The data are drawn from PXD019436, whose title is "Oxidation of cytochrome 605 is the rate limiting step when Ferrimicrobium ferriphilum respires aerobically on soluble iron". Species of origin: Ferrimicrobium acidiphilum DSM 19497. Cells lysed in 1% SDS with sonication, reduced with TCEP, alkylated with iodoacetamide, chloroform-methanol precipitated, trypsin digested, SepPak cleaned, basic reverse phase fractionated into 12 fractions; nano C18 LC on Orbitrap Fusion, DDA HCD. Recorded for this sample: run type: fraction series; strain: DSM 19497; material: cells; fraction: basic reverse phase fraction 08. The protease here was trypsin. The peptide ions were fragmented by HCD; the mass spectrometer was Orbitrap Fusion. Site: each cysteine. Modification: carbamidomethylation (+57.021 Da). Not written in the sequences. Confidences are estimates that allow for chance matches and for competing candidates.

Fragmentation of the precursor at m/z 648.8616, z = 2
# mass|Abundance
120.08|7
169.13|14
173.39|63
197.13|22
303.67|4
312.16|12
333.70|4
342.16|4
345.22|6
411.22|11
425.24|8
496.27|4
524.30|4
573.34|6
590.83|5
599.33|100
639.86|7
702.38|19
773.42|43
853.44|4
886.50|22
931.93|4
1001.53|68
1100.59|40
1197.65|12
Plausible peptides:
1. VPVDLAEEVGLR 99%
Calculated mass: 1295.7085 Da
Precursor error: +0.1 ppm
Source protein: RNA polymerase-binding transcription factor CarD (carD, A0A0D8FXJ4)
Location: 48-59
Organism: Ferrimicrobium acidiphilum
Observed mass: 1295.709 Da
Fragment assignments:
345.22 → y3 +GLR
573.34 → y5 +EV
702.38 → y6 +E
773.42 → y7 +A
886.50 → y8 +L
1001.53 → y9 +D
1100.59 → y10 +V
1197.65 → y11 +P
599.33 → y11^2
197.13 → b2 +VP
411.22 → b4 +VD
524.30 → b5 +L
853.44 → b8 +AEE
169.13 → a2
639.86 → precursor-H2O^2
312.16 → PVD internal
425.24 → PVDL internal